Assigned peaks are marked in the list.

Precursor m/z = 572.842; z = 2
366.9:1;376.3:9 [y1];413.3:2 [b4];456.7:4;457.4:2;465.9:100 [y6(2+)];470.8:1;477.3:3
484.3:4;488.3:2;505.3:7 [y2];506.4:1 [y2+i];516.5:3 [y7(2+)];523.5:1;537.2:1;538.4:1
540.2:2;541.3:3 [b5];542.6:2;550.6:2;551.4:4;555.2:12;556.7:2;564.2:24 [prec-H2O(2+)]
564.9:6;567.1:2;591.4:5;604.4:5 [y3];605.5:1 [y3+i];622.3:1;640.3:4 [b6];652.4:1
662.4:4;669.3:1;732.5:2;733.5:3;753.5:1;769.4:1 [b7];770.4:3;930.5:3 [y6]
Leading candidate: ITPTQVEK[+229.1629]
Probability: 99%
Chemical formula: C48[13C]4H90N11[15N]O16
Calculated monoisotopic mass: 1143.6702 Da
Matched intensity: 69%
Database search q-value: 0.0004
Observed mass: 1143.669 Da
Order taken from the database: P3-T4

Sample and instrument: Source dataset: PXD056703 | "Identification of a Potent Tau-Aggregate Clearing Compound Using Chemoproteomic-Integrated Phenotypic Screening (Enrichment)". The sample was taken from Homo sapiens. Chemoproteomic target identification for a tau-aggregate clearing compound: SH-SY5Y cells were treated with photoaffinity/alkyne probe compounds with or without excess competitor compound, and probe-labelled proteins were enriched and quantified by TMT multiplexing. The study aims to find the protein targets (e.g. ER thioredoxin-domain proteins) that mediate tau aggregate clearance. The sample: strain: SH-SY5Y; material: cell lysate; extract: streptavidin enrichment of probe-labelled proteins. Peptides were generated by digestion with trypsin. The instrument was Orbitrap Fusion Lumos, and the fragmentation method was CID. Expect fragment mass errors of up to 0.5 m/z.